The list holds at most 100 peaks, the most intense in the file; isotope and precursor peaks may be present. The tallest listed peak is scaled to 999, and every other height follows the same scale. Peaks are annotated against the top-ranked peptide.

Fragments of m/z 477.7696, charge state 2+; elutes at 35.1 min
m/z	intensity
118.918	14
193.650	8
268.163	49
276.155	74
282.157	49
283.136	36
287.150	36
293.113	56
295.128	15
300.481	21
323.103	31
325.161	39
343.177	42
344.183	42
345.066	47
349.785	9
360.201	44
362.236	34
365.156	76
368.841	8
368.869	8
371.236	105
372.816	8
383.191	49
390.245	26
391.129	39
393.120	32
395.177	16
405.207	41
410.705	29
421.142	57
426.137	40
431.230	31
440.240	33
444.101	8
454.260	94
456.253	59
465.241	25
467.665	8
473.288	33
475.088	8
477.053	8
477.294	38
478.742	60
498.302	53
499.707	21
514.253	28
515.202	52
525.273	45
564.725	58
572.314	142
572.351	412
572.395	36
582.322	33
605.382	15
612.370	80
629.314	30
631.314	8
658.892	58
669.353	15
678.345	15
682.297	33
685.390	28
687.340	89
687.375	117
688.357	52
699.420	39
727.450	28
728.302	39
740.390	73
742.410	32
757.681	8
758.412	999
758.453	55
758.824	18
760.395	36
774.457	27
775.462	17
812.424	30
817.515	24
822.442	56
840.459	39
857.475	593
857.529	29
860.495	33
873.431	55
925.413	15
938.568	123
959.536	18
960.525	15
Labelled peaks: 360.20 y3 +QGR | 473.29 y4 +L | 572.35 y5 +V | 687.38 y6 +D | 758.41 y7 +A | 857.48 y8 +V | 268.16 b3 +PVA | 383.19 b4 +D | 343.18 y3-NH3 | 456.25 y4-NH3 | 669.35 y6-H2O | 740.39 y7-H2O | 840.46 y8-NH3
Suggested sequence: PVADVLQGR
Reliability: near certain, 99%
Modifications: none | Calculated mass: 953.5294 Da | Matched intensity: 47% | Bond coverage: 6 of 8 | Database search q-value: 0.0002 | From protein: Asparagine--tRNA ligase (asnS, P58694) | Position in protein: 5-13 | Taxon: Escherichia coli | Precursor neutral mass: 953.525 Da | Residues the ladder does not order: Q7-R9

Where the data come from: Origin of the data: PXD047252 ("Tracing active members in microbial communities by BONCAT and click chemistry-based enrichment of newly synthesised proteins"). Organisms in this study: Saccharomyces cerevisiae and Escherichia coli str. K-12 substr. W3110. Sample details: extract: newly synthesised protein eluate (amino acid-blocked streptavidin beads). The proteins had been digested by trypsin. Spectra from Bruker Daltonics timsTOF series.